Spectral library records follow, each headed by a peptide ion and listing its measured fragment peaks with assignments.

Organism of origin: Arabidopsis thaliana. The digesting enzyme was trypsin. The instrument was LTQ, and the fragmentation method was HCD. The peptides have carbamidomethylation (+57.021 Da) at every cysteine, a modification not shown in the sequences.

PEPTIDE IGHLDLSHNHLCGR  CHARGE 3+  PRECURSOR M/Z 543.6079
102.055	21	?
110.071	93	imm H
120.081	29	?
129.102	45	?
130.086	16	?
136.076	66	?
147.113	38	?
171.149	100	?
175.119	40	y1
186.123	34	?
187.144	21	?
195.088	27	?
197.128	23	?
199.144	54	?
201.123	29	?
215.139	58	?
225.123	16	?
229.118	23	?
243.134	31	?
244.165	15	?
308.171	37	b3
328.186	16	?
392.169	18	y3
481.229	16	?
486.905	40	y12(3+)
504.197	23	?
505.257	25	y4
505.912	26	y13(3+)
506.249	28	y13(3+) isotope
531.289	20	?
547.269	17	y9(2+)
604.782	29	y10(2+)
617.282	34	?
642.314	22	y5
660.330	29	?
661.326	48	y11(2+)
716.348	20	?
759.399	33	?
845.399	20	?
888.442	75	?
Confidence: 0.99

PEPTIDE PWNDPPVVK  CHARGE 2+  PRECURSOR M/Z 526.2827
110.071	19	?
120.081	48	?
125.071	27	?
129.102	27	y1-H2O
130.086	20	y1-NH3
131.081	16	?
136.075	46	?
147.113	31	y1
159.076	13	?
159.091	15	imm W
169.133	15	?
173.128	18	?
175.119	16	?
183.149	9	?
187.144	11	?
197.128	16	?
199.180	16	?
201.122	13	?
207.112	10	?
215.138	9	?
227.175	11	?
233.164	25	?
235.107	11	?
246.181	12	y2
256.144	36	a2
261.157	12	?
284.138	32	b2
294.180	12	internal-PPV
326.181	23	?
393.250	10	internal-PPVV
470.272	11	?
513.208	28	b4
539.354	100	y5
630.330	10	?
663.324	9	?
697.400	14	?
743.417	16	?
768.424	12	y7
792.365	22	?
954.503	10	y8
Confidence: 0.99

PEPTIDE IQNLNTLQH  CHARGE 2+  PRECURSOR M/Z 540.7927
101.071	14	imm Q
110.071	51	imm H
120.081	14	?
127.050	10	?
129.102	17	?
131.118	23	?
133.061	61	?
136.076	84	?
147.113	16	?
156.077	24	y1
159.076	8	?
172.108	10	?
173.055	31	?
175.119	12	?
186.087	8	?
187.144	62	?
190.082	40	?
213.159	20	?
214.082	10	?
215.139	18	?
225.123	10	b2-NH3
230.113	100	?
242.150	27	b2
247.105	9	?
255.145	9	?
262.139	9	?
267.107	8	y2-NH3
283.140	64	?
284.138	15	y2
291.129	18	?
329.182	11	?
356.194	10	b3
368.228	11	?
369.222	9	?
396.223	17	?
397.219	9	y3
839.435	15	y7
841.424	9	?
867.412	19	?
942.468	8	?
Confidence: 0.99

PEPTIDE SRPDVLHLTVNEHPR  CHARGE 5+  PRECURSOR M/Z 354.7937
102.001	12	?
110.071	100	imm H
112.087	10	imm R-NH3
116.017	8	?
120.081	53	?
129.102	11	?
133.043	36	?
136.075	21	?
144.011	9	?
147.112	8	?
173.128	10	?
175.118	23	y1
185.090	10	?
205.096	11	?
209.103	9	?
213.087	12	?
223.154	12	?
227.113	50	b2-NH3
244.140	19	b2
251.149	22	?
256.650	72	?
262.150	23	?
263.084	45	?
272.171	37	y2
276.134	13	?
280.111	54	?
285.009	17	?
313.192	26	?
348.179	14	?
348.711	14	?
368.194	13	y9(3+)
375.234	58	?
377.221	90	?
409.230	11	y3
436.166	8	?
450.755	26	b8-H2O(2+)
456.221	14	b4
512.293	63	?
625.380	13	?
652.316	12	y5
Confidence: 0.99